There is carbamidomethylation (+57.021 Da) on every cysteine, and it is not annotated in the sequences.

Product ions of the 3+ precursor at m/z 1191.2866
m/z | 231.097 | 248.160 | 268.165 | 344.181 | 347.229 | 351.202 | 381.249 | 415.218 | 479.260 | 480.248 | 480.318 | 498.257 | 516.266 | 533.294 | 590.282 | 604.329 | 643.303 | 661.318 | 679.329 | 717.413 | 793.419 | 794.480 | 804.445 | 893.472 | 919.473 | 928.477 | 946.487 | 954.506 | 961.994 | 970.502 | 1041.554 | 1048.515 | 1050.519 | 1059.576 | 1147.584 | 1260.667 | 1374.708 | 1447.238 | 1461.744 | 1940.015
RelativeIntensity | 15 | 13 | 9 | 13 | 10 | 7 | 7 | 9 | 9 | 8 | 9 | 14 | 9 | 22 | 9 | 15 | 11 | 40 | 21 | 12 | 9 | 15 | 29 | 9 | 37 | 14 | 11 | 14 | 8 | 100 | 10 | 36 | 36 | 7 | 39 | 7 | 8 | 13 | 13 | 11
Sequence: TELATYPGIIVSNICPGPVQSNIVEN[+0.9840]SLAGEVTK (very high)
Calculated monoisotopic mass: 3570.8127 Da
Cleavages seen: 22 of 33
Organism: Homo sapiens
Stretches of unproven order: T1-E2, P7-I9, V11-I14, P16-G17, P18-Q20, G30-E31, T33-K34
Annotation: 248.16 [y2], 347.23 [y3], 533.29 [y5], 604.33 [y6], 717.41 [y7], 804.45 [y8], 919.47 [y9], 1048.52 [y10], 1147.58 [y11], 1260.67 [y12], 1374.71 [y13], 1461.74 [y14], 893.47 [y17^2+], 970.50 [y19^2+], 1050.52 [y20^2+], 231.10 [b2], 344.18 [b3], 415.22 [b4], 516.27 [b5], 679.33 [b6], 946.49 [b9], 1059.58 [b10], 961.99 [y19-NH3^2+], 498.26 [b5-H2O], 661.32 [b6-H2O], 928.48 [b9-H2O], 1041.55 [b10-H2O], 268.17 [PGI internal], 351.20 [PGPV internal], 381.25 [PGII internal], 479.26 [PGPVQ internal], 480.32 [PGIIV internal]

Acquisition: The sample is from Homo sapiens. Experimental condition: material: prostate tissue, FFPE radical prostatectomy; extract: whole cell protein extract, FASP digest; method: super-SILAC spike-in, SAX fractionation, Q Exactive. Digestion was done with trypsin. Peptides were fragmented with HCD.